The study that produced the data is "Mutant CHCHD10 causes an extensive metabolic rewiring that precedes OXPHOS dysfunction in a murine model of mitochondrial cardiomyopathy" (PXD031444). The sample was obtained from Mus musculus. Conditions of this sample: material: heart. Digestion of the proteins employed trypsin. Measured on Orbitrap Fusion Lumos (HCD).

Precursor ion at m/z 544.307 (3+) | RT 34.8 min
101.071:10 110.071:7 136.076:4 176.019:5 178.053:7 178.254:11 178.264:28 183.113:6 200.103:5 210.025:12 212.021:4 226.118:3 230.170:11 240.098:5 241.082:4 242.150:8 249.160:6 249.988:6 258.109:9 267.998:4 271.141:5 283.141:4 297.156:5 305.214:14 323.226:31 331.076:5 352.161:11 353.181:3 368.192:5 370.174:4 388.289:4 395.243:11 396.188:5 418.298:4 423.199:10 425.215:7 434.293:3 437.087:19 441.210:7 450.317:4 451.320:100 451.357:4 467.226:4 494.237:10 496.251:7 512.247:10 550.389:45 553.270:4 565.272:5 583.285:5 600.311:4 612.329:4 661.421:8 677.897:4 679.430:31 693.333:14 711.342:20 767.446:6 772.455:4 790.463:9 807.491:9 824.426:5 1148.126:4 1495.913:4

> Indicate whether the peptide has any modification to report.
Yes, list a TMTpro tag on K14.

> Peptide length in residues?
It has 14 residues.

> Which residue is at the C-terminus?
K (lysine).

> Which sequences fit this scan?
#1 ASGPGAAAQIQEVK(tmtpro) | 99%

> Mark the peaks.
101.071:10 [immonium Q] 110.071:7 [?] 136.076:4 [?] 176.019:5 [?] 178.053:7 [?] 178.254:11 [?] 178.264:28 [?] 183.113:6 [?] 200.103:5 [int. AQ] 210.025:12 [?] 212.021:4 [?] 226.118:3 [int. PGA] 230.170:11 [?] 240.098:5 [int. QE-H2O] 241.082:4 [?] 242.150:8 [int. QI] 249.160:6 [?] 249.988:6 [?] 258.109:9 [int. QE] 267.998:4 [?] 271.141:5 [int. AAQ] 283.141:4 [int. GPGA] 297.156:5 [int. PGAA] 305.214:14 [intact tag] 323.226:31 [?] 331.076:5 [?] 352.161:11 [b5-H2O] 353.181:3 [?] 368.192:5 [int. PGAAA] 370.174:4 [b5] 388.289:4 [?] 395.243:11 [y4-H2O^2] 396.188:5 [?] 418.298:4 [?] 423.199:10 [b6-H2O] 425.215:7 [?] 434.293:3 [y1-NH3] 437.087:19 [?] 441.210:7 [b6] 450.317:4 [?] 451.320:100 [y1] 451.357:4 [?] 467.226:4 [?] 494.237:10 [b7-H2O] 496.251:7 [int. PGAAAQ] 512.247:10 [b7] 550.389:45 [y2] 553.270:4 [?] 565.272:5 [b8-H2O] 583.285:5 [b8] 600.311:4 [?] 612.329:4 [?] 661.421:8 [y3-H2O] 677.897:4 [?] 679.430:31 [y3] 693.333:14 [b9-H2O] 711.342:20 [b9] 767.446:6 [?] 772.455:4 [?] 790.463:9 [y4-NH3] 807.491:9 [y4] 824.426:5 [b10] 1148.126:4 [?] 1495.913:4 [?]

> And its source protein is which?
Band 3 anion transport protein (Slc4a1, P04919), residues 762 to 775.

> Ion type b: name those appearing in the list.
b5, b6, b7, b8, b9 and b10.

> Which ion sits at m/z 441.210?
The ion b6 accounts for m/z 441.210: the first 6 residues (ASGPGA), charge 1+.

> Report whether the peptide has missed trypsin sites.
There are none.